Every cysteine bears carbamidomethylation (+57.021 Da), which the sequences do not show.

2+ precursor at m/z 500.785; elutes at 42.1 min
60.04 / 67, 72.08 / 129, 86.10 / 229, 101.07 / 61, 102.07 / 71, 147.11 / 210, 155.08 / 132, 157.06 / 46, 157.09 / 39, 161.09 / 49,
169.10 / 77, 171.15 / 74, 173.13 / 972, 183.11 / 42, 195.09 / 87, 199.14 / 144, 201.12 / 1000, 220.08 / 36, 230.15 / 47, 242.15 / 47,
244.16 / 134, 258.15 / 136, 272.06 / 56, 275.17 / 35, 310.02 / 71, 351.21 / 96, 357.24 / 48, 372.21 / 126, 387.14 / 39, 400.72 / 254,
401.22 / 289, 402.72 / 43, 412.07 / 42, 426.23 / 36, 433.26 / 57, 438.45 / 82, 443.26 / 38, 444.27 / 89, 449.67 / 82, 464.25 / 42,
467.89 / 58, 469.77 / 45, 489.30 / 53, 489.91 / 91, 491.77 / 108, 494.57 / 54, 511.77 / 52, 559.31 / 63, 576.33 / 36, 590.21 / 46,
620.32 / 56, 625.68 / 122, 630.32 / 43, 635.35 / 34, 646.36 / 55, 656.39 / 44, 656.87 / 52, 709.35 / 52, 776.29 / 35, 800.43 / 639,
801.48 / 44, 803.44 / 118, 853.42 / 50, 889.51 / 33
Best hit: TVGPAMSLPK (probable)
PTMs: none; Calculated monoisotopic mass: 999.5423 Da; From protein: Heat shock 70 kDa protein 17 (L484_017703, W9SM97); Neutral mass: 999.555 Da; Order not shown by the fragments: T1-V2
Explained peaks:
60.04 / 67 unknown, 72.08 / 129 Imm-V, 86.10 / 229 Imm-L/I, 101.07 / 61 unknown, 102.07 / 71 unknown, 147.11 / 210 y1, 155.08 / 132 int GP, 157.06 / 46 unknown, 157.09 / 39 int VG, 161.09 / 49 unknown,
169.10 / 77 int PA, 171.15 / 74 unknown, 173.13 / 972 a2, 183.11 / 42 b2-H2O, 195.09 / 87 unknown, 199.14 / 144 unknown, 201.12 / 1000 b2, 220.08 / 36 unknown, 230.15 / 47 a3, 242.15 / 47 unknown,
244.16 / 134 y2, 258.15 / 136 b3, 272.06 / 56 unknown, 275.17 / 35 unknown, 310.02 / 71 unknown, 351.21 / 96 unknown, 357.24 / 48 y3, 372.21 / 126 y7++, 387.14 / 39 unknown, 400.72 / 254 y8++,
401.22 / 289 unknown, 402.72 / 43 unknown, 412.07 / 42 unknown, 426.23 / 36 b5, 433.26 / 57 unknown, 438.45 / 82 unknown, 443.26 / 38 unknown, 444.27 / 89 y4, 449.67 / 82 unknown, 464.25 / 42 unknown,
467.89 / 58 unknown, 469.77 / 45 unknown, 489.30 / 53 unknown, 489.91 / 91 unknown, 491.77 / 108 p-H2O++, 494.57 / 54 unknown, 511.77 / 52 unknown, 559.31 / 63 unknown, 576.33 / 36 unknown, 590.21 / 46 unknown,
620.32 / 56 unknown, 625.68 / 122 unknown, 630.32 / 43 unknown, 635.35 / 34 unknown, 646.36 / 55 y6, 656.39 / 44 unknown, 656.87 / 52 unknown, 709.35 / 52 unknown, 776.29 / 35 unknown, 800.43 / 639 y8,
801.48 / 44 unknown, 803.44 / 118 unknown, 853.42 / 50 unknown, 889.51 / 33 unknown

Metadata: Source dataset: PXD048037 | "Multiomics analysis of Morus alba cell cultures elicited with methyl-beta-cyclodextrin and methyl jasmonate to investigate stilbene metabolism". This sample is of Morus alba origin. The sample: material: suspension culture cells; extract: total protein, phenol extraction, tryptic digest. Digestion enzyme: trypsin. Tandem mass spectra were obtained on 6550 iFunnel Q-TOF LC/MS by means of CID fragmentation.